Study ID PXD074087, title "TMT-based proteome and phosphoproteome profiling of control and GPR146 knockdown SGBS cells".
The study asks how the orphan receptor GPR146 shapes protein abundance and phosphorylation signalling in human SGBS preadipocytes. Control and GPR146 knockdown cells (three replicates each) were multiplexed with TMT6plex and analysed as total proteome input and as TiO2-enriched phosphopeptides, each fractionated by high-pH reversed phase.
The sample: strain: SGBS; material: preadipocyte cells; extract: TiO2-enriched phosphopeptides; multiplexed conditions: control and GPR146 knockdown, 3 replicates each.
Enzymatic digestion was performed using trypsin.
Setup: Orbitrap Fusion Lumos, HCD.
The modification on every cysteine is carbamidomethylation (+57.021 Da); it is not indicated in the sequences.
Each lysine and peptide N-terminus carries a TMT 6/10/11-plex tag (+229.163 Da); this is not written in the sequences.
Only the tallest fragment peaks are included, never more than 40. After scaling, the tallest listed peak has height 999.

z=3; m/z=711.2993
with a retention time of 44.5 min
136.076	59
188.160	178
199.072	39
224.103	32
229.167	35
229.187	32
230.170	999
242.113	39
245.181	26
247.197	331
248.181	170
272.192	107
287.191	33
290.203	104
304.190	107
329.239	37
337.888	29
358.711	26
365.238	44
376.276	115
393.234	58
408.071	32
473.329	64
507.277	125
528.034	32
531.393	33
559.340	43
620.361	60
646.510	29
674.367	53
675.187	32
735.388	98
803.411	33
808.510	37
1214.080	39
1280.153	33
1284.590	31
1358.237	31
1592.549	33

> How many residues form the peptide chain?
The peptide is 13 residues long.

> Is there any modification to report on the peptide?
Yes. Modification(s): phosphorylation on S6 and phosphorylation on S11.

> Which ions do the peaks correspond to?
136.076 = Y immonium | 230.170 = intact tag | 365.238 = a1 | 376.276 = y1 | 393.234 = b1 | 507.277 = b2 | 559.340 = y3-98 | 620.361 = b3 | 674.367 = y4-98 | 735.388 = b4 | 803.411 = y5-98

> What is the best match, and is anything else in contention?
YNLDAS(ph)EEEDS(ph)NK [0.99]

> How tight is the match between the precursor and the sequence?
The theoretical m/z is 711.3007, which gives an error of -1.9 ppm.

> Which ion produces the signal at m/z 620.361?
What appears at m/z 620.361 is b3, namely the first 3 residues (YNL), charge 1+.